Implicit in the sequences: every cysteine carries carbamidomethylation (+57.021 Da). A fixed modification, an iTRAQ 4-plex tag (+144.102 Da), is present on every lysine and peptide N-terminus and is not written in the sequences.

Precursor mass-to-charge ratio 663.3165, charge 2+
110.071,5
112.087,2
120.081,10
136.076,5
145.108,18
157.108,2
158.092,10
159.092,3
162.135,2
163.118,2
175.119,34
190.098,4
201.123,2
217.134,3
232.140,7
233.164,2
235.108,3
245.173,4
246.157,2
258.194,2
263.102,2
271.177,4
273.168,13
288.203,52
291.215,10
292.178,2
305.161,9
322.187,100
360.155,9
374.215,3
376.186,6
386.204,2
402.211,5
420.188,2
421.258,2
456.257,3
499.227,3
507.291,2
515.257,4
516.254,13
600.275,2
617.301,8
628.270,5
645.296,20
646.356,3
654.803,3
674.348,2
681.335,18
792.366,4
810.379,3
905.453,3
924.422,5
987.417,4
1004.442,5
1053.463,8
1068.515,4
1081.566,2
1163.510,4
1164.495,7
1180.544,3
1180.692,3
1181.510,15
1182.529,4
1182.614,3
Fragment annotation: 175.12 [y1], 322.19 [y2], 681.34 [y5], 810.38 [y6], 924.42 [y7], 1053.46 [y8], 273.17 [b1], 402.21 [b2], 516.25 [b3], 645.30 [b4], 1004.44 [b7], 157.11 [y1-H2O], 158.09 [y1-NH3], 305.16 [y2-NH3], 420.19 [y3-NH3], 792.37 [y6-H2O], 499.23 [b3-NH3], 628.27 [b4-NH3], 987.42 [b7-NH3], 245.17 [a1], 374.22 [a2], 617.30 [a4], 654.80 [p-NH3²⁺], 235.11 [int. FD-CO], 263.10 [int. FD], 360.16 [int. PFD], 112.09 [imm. R-NH3], 120.08 [imm. F], 145.11 [tag ion]
Sequence: QENEPFDFR
Confidence in the match: very strong, 99%
PTMs: only the fixed ones
Error: +1.1 ppm
Intensity explained: 64%
Backbone bonds with an ion: 6 of 8
Protein: Cilia- and flagella-associated protein 44 (Cfap44, E9Q5M6)
Order taken from the database: P5-D7

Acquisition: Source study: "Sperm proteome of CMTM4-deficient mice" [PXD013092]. The sample comes from Mus musculus. The sample: material: sperm; itraq mix: Cmtm4 knockout and wild type. Digestion: trypsin. Which instrument? Q Exactive.